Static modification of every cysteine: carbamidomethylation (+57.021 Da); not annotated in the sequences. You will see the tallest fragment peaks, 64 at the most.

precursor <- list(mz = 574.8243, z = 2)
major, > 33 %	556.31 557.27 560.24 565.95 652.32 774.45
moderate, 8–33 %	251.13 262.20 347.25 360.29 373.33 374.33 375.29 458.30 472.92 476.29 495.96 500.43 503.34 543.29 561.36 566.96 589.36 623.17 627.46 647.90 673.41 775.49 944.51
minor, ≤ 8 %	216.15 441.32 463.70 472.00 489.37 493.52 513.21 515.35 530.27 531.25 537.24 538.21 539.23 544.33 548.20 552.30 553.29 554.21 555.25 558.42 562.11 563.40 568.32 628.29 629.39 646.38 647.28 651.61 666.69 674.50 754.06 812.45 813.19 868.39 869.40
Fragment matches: 503.34 (y4), 560.24 (y5 +G), 673.41 (y6 +I), 774.45 (y7 +T), 944.51 (y9 +GI), 472.92 (y9++), 262.20 (b3 +GFG), 476.29 (b5 +IT), 589.36 (b6 +I), 646.38 (b7 +G), 543.29 (y5-NH3), 458.30 (b5-H2O), 347.25 (a4), 565.95 (parent-H2O++), 561.36 (y5 isotope), 674.50 (y6 isotope), 775.49 (y7 isotope)
Plausible peptides:
* GFGITIGNTLR - 99%
Modified residues: none | Matched intensity: 48% | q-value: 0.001 | Source protein: DNA-directed RNA polymerase subunit alpha (rpoA, O51455) | Species: Borreliella burgdorferi | Order not shown by the fragments: G1-F2, N8-R11

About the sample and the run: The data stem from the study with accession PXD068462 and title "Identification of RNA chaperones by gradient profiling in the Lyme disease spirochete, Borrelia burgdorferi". The sample is from Borreliella burgdorferi. Cell lysate separated on 10-40% glycerol gradient into 20 fractions; filter-aided SDS/urea digestion with trypsin, C18 desalting; nanoAcquity BEH C18 nanoLC, LTQ Orbitrap Velos, top-10 data-dependent CID, label-free. Experimental condition: run type: fraction series; strain: B31-5A4; material: cell lysate; medium: BSK-II medium; extract: glycerol gradient 10-40% fraction; fraction: fraction 5. Digest: trypsin. Instrument and fragmentation method: LTQ Orbitrap Velos, CID. The fragment scans are low resolution (about ±0.5 m/z).